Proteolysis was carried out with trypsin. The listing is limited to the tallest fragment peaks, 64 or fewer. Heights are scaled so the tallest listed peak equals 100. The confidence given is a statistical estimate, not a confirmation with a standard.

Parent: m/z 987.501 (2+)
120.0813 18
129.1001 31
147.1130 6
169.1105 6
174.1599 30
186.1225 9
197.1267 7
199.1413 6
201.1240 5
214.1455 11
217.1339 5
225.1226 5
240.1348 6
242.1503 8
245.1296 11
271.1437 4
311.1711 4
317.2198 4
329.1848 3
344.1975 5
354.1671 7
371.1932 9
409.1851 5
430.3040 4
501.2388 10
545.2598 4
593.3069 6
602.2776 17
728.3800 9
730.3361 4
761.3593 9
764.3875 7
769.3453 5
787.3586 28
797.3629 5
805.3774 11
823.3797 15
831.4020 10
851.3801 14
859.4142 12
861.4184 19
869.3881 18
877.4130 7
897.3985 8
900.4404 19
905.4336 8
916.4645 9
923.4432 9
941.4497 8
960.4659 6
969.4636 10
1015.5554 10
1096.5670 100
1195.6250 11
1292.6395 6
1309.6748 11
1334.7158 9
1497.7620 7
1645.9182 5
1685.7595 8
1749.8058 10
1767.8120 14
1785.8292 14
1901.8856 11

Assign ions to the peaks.
147.11 y1, 545.26 y5, 602.28 y6, 730.34 y7, 787.36 y8, 900.44 y9, 1096.57 y11, 1195.63 y12, 1309.67 y13, 242.15 b2, 371.19 b3, 186.12 y2-H2O, 769.35 y8-H2O, 1292.64 y13-NH3, 225.12 b2-NH3, 354.17 b3-NH3, 501.24 b4-NH3, 761.36 b6-H2O, 861.42 b7-NH3, 197.13 int(VP), 311.17 int(NVP), 409.19 int(FFN), 120.08 Imm-F

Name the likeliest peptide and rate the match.
1. QLEFFNVPVLGQGPDEGK | 0.99

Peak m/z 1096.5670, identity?
You are looking at y11 at m/z 1096.5670, which corresponds to the last 11 residues (PVLGQGPDEGK), charge 1+.

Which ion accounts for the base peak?
The peak at m/z 1096.5670 is y11: the last 11 residues (PVLGQGPDEGK), charge 1+.

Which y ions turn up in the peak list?
y1, y5, y6, y7, y8, y9, y11, y12 and y13.